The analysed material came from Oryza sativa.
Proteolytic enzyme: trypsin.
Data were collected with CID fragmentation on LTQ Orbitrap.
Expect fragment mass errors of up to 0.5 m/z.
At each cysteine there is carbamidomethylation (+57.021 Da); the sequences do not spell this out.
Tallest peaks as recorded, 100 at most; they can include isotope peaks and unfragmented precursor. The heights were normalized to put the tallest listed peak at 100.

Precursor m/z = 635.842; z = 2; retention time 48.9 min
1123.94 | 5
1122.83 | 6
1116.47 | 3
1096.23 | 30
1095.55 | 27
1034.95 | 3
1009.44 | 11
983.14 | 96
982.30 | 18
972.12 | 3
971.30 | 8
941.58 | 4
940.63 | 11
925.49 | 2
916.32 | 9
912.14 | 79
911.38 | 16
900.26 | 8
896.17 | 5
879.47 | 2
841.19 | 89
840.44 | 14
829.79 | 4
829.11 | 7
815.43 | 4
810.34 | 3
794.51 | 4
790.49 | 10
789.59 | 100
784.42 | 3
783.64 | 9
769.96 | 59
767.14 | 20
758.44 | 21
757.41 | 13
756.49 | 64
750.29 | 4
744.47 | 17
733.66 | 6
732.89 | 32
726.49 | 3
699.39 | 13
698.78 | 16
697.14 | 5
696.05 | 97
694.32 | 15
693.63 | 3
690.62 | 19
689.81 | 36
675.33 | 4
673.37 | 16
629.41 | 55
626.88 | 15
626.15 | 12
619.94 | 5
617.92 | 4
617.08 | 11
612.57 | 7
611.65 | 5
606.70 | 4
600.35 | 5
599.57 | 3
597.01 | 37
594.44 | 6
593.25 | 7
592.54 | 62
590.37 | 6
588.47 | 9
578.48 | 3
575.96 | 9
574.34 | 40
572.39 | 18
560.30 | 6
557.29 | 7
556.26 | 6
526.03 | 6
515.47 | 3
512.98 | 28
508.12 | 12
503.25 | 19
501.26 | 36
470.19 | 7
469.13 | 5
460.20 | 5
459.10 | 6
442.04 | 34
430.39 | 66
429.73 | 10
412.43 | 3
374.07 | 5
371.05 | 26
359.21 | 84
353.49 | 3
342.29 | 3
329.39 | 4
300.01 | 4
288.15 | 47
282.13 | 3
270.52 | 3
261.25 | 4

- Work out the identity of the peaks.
  288.15: y2 +LR, 359.21: y3 +A, 430.39: y4 +A, 501.26: y5 +A, 572.39: y6 +A, 629.41: y7 +G, 758.44: y8 +E, 900.26: y10 +AA, 971.30: y11 +A, 300.01: b3 +[+42.0106]-ASV, 371.05: b4 +A, 442.04: b5 +A, 512.98: b6 +A, 699.39: b8 +EG, 841.19: b10 +AA, 912.14: b11 +A, 983.14: b12 +A, 1096.23: b13 +L, 282.13: b3-H2O, 626.88: prec-H2O 2+, 972.12: y11 iso1

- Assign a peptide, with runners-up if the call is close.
  [+42.0106]-ASVAAAEGAAAALR
Conf.: 99%

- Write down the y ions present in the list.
  y2, y3, y4, y5, y6, y7, y8, y10 and y11.

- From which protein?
  Pyridoxal phosphate homeostasis protein (OsJ_17136, A0A8J8XCN9), residues 2 to 15 (not unique: other genes encoding it, 1).

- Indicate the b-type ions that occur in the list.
  b3, b4, b5, b6, b8, b10, b11, b12 and b13.

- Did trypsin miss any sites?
  None were missed.